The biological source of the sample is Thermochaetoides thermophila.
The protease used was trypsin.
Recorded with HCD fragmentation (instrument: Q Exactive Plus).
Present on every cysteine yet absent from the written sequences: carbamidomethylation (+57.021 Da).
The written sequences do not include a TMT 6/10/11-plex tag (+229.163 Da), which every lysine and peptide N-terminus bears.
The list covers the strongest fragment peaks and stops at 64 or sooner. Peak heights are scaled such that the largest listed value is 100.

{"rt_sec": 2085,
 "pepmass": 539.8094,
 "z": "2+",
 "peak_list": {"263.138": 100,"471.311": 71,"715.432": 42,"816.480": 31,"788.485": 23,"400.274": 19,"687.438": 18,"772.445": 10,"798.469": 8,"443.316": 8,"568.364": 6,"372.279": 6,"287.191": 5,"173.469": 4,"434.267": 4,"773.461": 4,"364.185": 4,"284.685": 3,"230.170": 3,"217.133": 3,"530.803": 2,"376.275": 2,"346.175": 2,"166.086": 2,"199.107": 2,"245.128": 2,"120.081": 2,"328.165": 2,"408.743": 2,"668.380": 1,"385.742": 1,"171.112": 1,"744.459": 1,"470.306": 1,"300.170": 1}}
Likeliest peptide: GLAPFTPF
P(correct): 99%
Alternatives: -
Monoisotopic mass: 1077.6062 Da; Mass error: -1.8 ppm; Matched intensity: 90%; Cleavages seen: 7 of 7; Protein's organism: Chaetomium thermophilum; Specificity: one end was not made by the enzyme
Peaks accounted for:
263.138: y2
471.311: b3
715.432: b5
816.480: b6
788.485: a6
400.274: b2
687.438: a5
798.469: b6-H2O
443.316: a3
568.364: b4
372.279: a2
287.191: b1
364.185: y3
230.170: tag ion
530.803: parent-H2O²⁺
346.175: y3-H2O
166.086: y1
199.107: int(TP)
245.128: y2-H2O
120.081: imm F
171.112: int(TP-CO)